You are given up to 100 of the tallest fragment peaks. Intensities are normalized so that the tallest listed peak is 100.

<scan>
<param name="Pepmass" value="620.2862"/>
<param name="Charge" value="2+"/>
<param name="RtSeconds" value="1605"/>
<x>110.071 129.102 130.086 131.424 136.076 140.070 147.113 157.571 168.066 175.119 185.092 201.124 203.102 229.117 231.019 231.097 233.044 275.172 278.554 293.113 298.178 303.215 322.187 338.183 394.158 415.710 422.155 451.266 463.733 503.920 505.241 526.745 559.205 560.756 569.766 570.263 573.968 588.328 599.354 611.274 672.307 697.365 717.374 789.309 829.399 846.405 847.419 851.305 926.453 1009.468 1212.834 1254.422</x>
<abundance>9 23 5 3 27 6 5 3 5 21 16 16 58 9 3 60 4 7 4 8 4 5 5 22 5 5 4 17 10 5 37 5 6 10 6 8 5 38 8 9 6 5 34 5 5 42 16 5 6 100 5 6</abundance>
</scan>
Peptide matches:
* TQ(+0.98)YEEHIYR (prob. 0.99)
Mods: deamidation on Q2; Formula: C55H78N14O19; Mass error: +0.9 ppm; Intensity explained: 71%; Bond coverage: 8 of 8; Protein's organism: Homo sapiens; Measured neutral mass: 1238.558 Da; Stretches of unproven order: none
Ions assigned:
110.07: imm. H
136.08: imm. Y
175.12: y1
203.10: a2
231.10: b2
293.11: int(Q(+0.98)Y)
338.18: y2
394.16: b3
422.16: int(Q(+0.98)YE)
451.27: y3
505.24: y7^2+
560.76: y8-H2O^2+
569.77: y8^2+
570.26: y8^2+ isotope
588.33: y4
611.27: precursor-H2O^2+
717.37: y5
789.31: b6
829.40: y6-NH3
846.41: y6
1009.47: y7

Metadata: The sample derives from Homo sapiens. Protease: trypsin. Fragmentation was done with HCD.